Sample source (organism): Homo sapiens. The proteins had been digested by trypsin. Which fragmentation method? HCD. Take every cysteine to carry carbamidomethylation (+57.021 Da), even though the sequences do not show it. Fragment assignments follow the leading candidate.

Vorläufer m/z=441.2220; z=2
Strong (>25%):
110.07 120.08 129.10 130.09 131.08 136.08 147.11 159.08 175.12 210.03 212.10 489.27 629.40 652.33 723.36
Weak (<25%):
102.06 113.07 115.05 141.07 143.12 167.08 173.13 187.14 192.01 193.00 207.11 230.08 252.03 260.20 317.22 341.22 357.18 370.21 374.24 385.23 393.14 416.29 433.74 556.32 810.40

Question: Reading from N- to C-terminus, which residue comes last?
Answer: Residue: lysine (K).

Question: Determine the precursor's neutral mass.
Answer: 880.429 Da; that is (m/z − 1.00728) times 2.

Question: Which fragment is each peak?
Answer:
147.11 y1
260.20 y2
374.24 y3
489.27 y4
652.33 y5
723.36 y6
810.40 y7
159.08 b2
129.10 y1-H2O
130.09 y1-NH3
141.07 b2-H2O
212.10 b3-H2O
131.08 a2
230.08 internal N[Deamidated]N
393.14 internal YN[Deamidated]N
136.08 imm(Y)

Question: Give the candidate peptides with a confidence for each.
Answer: ASAYN[Deamidated]NLK - 0.95

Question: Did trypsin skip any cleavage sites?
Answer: No site was missed.

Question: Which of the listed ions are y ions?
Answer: y1, y2, y3, y4, y5, y6 and y7.